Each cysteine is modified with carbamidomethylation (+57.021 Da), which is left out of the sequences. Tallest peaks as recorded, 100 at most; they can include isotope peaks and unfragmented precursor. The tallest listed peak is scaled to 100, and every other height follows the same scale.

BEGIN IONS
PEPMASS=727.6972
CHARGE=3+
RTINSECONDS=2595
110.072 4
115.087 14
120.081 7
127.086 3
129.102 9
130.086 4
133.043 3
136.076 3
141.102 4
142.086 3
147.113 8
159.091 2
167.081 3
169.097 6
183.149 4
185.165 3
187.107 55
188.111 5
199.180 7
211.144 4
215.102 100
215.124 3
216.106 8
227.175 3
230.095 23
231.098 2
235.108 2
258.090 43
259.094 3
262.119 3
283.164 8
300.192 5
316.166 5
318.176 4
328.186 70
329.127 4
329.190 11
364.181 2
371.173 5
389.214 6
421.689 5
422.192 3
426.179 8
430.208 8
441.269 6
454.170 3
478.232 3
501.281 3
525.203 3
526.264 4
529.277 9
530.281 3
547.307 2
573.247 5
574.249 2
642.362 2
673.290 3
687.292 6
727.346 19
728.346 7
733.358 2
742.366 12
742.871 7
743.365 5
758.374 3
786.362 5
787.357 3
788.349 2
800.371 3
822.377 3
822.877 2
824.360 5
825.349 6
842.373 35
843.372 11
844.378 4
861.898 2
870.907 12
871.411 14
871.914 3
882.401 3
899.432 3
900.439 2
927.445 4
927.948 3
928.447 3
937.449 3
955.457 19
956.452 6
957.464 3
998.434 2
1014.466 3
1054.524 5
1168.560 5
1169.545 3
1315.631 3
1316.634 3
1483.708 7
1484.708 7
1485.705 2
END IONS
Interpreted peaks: 147.113 y1 +K | 318.176 y3 +GN | 389.214 y4 +A | 526.264 y5 +H | 364.181 y8++ +GGS | 842.373 y9 +N(deam) | 421.689 y9++ | 955.457 y10 +I | 478.232 y10++ | 1054.524 y11 +V | 1168.560 y12 +N | 1315.631 y13 +F | 1483.708 y15 +PA | 742.366 y15++ | 822.377 y16++ +C | 870.907 y17++ +P | 927.445 y18++ +L | 215.102 b2 +DV | 328.186 b3 +I | 441.269 b4 +L | 129.102 y1-H2O | 130.086 y1-NH3 | 824.360 y9-H2O | 825.349 y9-NH3 | 937.449 y10-H2O | 733.358 y15-H2O++ | 861.898 y17-H2O++ | 187.107 a2 | 300.192 a3 | 141.102 internal PA-CO | 169.097 internal PA | 183.149 internal LP-CO | 199.180 internal IL-CO | 211.144 internal LP | 227.175 internal IL | 230.095 internal PC-CO | 258.090 internal PC | 262.119 internal FN | 316.166 internal PAF | 329.127 internal CPA | 371.173 internal LPC | 426.179 internal PCPA | 430.208 internal PAFN | 529.277 internal PAFNV | 573.247 internal PCPAF | 642.362 internal PAFNVI | 687.292 internal PCPAFN | 110.072 imm. H | 120.081 imm. F | 133.043 imm. C(cam) | 188.111 a2 13C | 216.106 b2 13C | 231.098 internal PC-CO 13C | 259.094 internal PC 13C | 329.190 b3 13C | 422.192 y9++ 13C | 530.281 internal PAFNV 13C | 574.249 internal PCPAF 13C | 742.871 y15++ 13C | 822.877 y16++ 13C | 843.372 y9 13C | 844.378 y9 13C2 | 871.411 y17++ 13C | 871.914 y17++ 13C2 | 927.948 y18++ 13C | 928.447 y18++ 13C2 | 1316.634 y13 13C | 1484.708 y15 13C | 1485.705 y15 13C2
Sequence: DVILPCPAFNVIN(deam)GGSHAGNK
How sure: strong
PTMs: deamidation on N13
Formula: C95H149N27O30S
Theoretical neutral mass: 2180.0684 Da
Share of listed intensity explained: 84%
Bond coverage: 15 of 20
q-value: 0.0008
Order not fixed by the main ion series: D1-V2, P7-A8, G14-S16, G19-N20

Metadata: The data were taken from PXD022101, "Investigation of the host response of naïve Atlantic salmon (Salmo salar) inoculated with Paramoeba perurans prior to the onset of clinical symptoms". Organism: Salmo salar. Sample conditions: material: blood serum. Digestion enzyme: trypsin. Data were collected with HCD fragmentation on Q Exactive.